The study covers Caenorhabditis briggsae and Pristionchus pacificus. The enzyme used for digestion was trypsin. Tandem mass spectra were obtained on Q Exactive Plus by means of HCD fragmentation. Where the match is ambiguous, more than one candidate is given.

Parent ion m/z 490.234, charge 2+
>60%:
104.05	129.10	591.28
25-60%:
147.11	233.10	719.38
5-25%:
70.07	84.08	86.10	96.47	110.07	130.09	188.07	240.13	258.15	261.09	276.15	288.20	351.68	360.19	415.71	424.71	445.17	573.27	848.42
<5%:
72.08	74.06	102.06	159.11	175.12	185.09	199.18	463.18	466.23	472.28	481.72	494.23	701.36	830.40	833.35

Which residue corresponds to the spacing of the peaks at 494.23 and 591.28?
The spacing comes out at 97.05. That corresponds to proline (P), residue mass 97.05.

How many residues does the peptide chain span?
Its length is 8 residues.

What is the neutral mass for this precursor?
978.453 Da. Working: subtract the proton mass 1.00728 from the m/z, then multiply by 2.

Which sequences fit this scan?
MEKPSMEK (prob. 0.99)

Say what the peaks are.
Imm-P = 70.07; Imm-K-NH3 = 84.08; Imm-E = 102.06; Imm-M = 104.05; y1-H2O = 129.10; y1-NH3 = 130.09; y1 = 147.11; int(PS) = 185.09; a2 = 233.10; y2-H2O = 258.15; b2 = 261.09; y2 = 276.15; y6-NH3 2+ = 351.68; y6 2+ = 360.19; y7-H2O 2+ = 415.71; y7 2+ = 424.71; int(PSME) = 445.17; prec-NH3 2+ = 481.72; y4 = 494.23; b5 = 573.27; y5 = 591.28; y6-H2O = 701.36; y6 = 719.38; b7 = 833.35; y7 = 848.42